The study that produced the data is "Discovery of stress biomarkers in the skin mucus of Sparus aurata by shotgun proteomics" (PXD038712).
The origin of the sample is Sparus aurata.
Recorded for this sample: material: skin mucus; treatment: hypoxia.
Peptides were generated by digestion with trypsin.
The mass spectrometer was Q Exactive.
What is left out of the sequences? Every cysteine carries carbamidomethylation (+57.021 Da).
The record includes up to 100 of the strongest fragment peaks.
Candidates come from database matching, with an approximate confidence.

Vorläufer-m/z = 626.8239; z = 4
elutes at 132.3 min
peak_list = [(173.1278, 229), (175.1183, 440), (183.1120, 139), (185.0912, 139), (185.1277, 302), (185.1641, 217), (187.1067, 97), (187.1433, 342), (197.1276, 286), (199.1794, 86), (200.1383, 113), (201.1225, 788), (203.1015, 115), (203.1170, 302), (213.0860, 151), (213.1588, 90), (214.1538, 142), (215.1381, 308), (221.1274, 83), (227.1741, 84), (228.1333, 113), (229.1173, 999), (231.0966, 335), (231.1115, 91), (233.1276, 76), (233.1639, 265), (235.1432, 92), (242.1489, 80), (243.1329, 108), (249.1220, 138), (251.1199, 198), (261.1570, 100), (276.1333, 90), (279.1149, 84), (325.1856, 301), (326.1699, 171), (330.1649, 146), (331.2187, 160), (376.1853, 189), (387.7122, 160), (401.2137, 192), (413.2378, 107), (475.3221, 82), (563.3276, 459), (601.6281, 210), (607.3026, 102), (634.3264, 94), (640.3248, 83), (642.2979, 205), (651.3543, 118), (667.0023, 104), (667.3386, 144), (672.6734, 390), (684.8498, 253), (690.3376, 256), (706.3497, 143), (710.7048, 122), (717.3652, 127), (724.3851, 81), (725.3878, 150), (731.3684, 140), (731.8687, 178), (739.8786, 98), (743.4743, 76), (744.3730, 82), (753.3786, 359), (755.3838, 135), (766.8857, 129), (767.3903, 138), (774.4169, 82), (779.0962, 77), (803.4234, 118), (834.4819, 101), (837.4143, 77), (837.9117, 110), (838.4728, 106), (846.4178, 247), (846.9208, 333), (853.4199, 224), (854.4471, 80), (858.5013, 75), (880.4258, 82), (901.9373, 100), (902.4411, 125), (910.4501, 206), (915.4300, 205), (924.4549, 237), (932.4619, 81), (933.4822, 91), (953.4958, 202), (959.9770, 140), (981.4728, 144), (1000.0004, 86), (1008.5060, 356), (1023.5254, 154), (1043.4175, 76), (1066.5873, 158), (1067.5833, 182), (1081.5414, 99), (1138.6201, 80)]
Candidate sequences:
1) VEFLPVQWHTALHGDATGVDRR - firm
Elemental formula: C112H170N34O32 | Calculated monoisotopic mass: 2503.2720 Da
Ions assigned: 175.1183 y1; 201.1225 a2; 229.1173 b2; 325.1856 int PVQ; 331.2187 y2; 376.1853 b3; 387.7122 y7 2+; 607.3026 y16 3+; 634.3264 y12 2+; 640.3248 y17 3+; 672.6734 y18 3+; 684.8498 y13 2+; 744.3730 y14-H2O 2+; 753.3786 y14 2+; 774.4169 y7; 837.4143 y15-H2O 2+; 837.9117 y15-NH3 2+; 846.4178 y15 2+; 846.9208 y15 2+ M+1; 901.9373 y16-NH3 2+; 902.4411 y16-NH3 2+ M+1; 910.4501 y16 2+; 959.9770 y17 2+; 1000.0004 y18-NH3 2+; 1008.5060 y18 2+